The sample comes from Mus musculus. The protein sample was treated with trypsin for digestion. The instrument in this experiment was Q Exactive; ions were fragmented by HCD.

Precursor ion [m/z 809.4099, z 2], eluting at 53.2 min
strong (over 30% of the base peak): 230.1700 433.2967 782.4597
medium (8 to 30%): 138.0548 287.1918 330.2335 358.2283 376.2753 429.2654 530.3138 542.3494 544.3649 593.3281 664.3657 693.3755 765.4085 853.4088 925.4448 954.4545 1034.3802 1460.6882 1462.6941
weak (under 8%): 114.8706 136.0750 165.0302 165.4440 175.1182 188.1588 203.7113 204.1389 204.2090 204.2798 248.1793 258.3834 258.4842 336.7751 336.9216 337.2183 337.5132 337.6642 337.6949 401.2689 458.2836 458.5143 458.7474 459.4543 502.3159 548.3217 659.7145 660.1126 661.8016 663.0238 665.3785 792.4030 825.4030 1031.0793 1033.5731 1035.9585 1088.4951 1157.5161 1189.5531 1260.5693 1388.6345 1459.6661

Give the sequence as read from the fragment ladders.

Precursor (2+) at m/z 809.4099: neutral mass 1616.805 Da.

y-ion series, C-terminus onward, starting at 19.018 (water plus a proton):
y1 376.2753: +357.2575 = K(+229.16)
y2 433.2967: +57.0214 = G
y3 593.3281: +160.0314 = C(+57.02)
y4 664.3657: +71.0376 = A
y5 765.4085: +101.0428 = T
y6 925.4448: +160.0363 = C(+57.02)
y7 1088.4951: +163.0503 = Y
y8 1189.5531: +101.0580 = T
Last y ion to MH+: 428.26 = a gap that fits A + Q, after taking off the terminal +229.16 (order open)

b series | from N-terminus | start H+ (1.007):
b1 287.1918: +286.1845 = G with the terminal +229.16
b2 358.2283: +71.0365 = A
b3 429.2654: +71.0371 = A
b4 530.3138: +101.0484 = T
b5 693.3755: +163.0617 = Y
b6 853.4088: +160.0333 = C(+57.02)
b7 954.4545: +101.0457 = T

Spectrum assigned to [+229.1629]-GAATYC[+57.0215]TAC[+57.0215]GK[+229.1629] (calc. 1616.806 Da).

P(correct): 0.99
Annotated peaks:
  136.0750 Y immonium
  230.1700 cleaved tag
  287.1918 b_1
  330.2335 a_2
  358.2283 b_2
  376.2753 y_1
  401.2689 a_3
  429.2654 b_3
  433.2967 y_2
  502.3159 a_4
  530.3138 b_4
  593.3281 y_3
  664.3657 y_4
  665.3785 a_5
  693.3755 b_5
  765.4085 y_5
  853.4088 b_6
  925.4448 y_6
  954.4545 b_7
  1088.4951 y_7
  1189.5531 y_8